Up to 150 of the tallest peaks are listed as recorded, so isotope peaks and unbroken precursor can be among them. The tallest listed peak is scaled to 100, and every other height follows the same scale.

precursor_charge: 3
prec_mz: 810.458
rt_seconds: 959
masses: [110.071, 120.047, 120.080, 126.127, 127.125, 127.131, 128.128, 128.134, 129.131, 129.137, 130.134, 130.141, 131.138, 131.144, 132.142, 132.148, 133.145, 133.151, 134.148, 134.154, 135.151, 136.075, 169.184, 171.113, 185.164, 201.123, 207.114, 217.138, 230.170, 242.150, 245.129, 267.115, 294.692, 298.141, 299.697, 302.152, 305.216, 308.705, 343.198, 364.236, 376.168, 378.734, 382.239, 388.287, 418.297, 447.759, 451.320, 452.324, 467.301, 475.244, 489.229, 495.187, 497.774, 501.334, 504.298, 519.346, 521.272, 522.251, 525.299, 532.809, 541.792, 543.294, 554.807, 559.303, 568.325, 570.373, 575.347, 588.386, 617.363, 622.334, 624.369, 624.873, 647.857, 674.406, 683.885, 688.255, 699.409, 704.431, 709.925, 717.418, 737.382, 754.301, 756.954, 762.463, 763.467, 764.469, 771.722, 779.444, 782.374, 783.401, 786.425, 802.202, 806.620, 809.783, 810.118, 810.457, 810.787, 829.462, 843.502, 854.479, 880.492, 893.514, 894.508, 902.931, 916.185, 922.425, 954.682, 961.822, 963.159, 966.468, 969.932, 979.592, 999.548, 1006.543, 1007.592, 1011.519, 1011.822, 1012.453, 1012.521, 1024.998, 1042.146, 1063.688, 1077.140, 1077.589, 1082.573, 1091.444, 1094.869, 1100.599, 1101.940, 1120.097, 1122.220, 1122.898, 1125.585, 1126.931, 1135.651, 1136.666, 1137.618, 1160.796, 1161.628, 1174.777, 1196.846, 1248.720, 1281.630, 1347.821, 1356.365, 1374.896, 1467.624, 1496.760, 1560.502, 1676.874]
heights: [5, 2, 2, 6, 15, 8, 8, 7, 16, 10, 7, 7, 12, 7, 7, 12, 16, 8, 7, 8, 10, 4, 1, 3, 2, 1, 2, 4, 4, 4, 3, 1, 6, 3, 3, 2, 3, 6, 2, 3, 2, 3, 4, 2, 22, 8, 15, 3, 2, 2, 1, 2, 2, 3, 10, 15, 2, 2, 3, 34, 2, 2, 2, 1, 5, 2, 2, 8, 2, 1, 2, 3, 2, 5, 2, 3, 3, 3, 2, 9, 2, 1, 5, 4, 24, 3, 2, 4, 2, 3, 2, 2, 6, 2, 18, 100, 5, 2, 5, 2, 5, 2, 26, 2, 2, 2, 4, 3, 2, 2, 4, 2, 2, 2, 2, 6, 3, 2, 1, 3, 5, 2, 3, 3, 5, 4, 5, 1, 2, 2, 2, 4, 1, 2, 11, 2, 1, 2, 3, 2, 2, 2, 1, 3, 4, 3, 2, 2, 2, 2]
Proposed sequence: (+304.21)-LTPFMLGALVAMYEHK(+304.21)
Posterior probability: 0.99
Lower-ranked matches: nothing close
Modified residues: a TMTpro tag on the N-terminus and a TMTpro tag on K16
Chemical formula: C101[13C]14H183N21[15N]4O27S2
Protein match: Glucose-6-phosphate isomerase (GPI, P06744)
Taxon: Homo sapiens
Neutral mass: 2428.352 Da
Order not shown by the fragments: P3-F4, G7-A8
Peak annotations:
* 451.320 = y1
* 588.386 = y2
* 294.692 = y2²⁺
* 717.418 = y3
* 880.492 = y4
* 1011.519 = y5
* 1082.573 = y6
* 541.792 = y6²⁺
* 647.857 = y8²⁺
* 1006.543 = y15²⁺
* 418.297 = b1
* 519.346 = b2
* 763.467 = b4
* 894.508 = b5
* 1007.592 = b6
* 1135.651 = b8
* 1248.720 = b9
* 1347.821 = b10
* 699.409 = y3-H2O
* 501.334 = b2-H2O
* 979.592 = a6
* 810.457 = p³⁺
* 171.113 = int. LG
* 242.150 = int. LGA
* 245.129 = int. PF
* 302.152 = int. MLG
* 376.168 = int. PFM
* 495.187 = int. AMYE
* 110.071 = Imm-H
* 120.080 = Imm-F
* 136.075 = Imm-Y
* 305.216 = cleaved tag
* 126.127 = reporter ion
* 127.125 = reporter ion
* 127.131 = reporter ion
* 128.128 = reporter ion
* 128.134 = reporter ion
* 129.131 = reporter ion
* 129.137 = reporter ion
* 130.134 = reporter ion
* 130.141 = reporter ion
* 131.138 = reporter ion
* 131.144 = reporter ion
* 132.142 = reporter ion
* 132.148 = reporter ion
* 133.145 = reporter ion
* 133.151 = reporter ion
* 134.148 = reporter ion
* 134.154 = reporter ion
* 135.151 = reporter ion
* 452.324 = y1 isotope
* 764.469 = b4 isotope
* 810.787 = p³⁺ isotope
* 1012.521 = y5 isotope

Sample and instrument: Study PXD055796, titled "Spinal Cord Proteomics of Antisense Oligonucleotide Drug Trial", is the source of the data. The sample derives from Homo sapiens. Recorded for this sample: run type: fraction series; material: spinal cord tissue; extract: high-pH reversed-phase peptide fraction; fraction: 62. Cleaved with trypsin. Instrument and fragmentation method: Orbitrap Astral, HCD.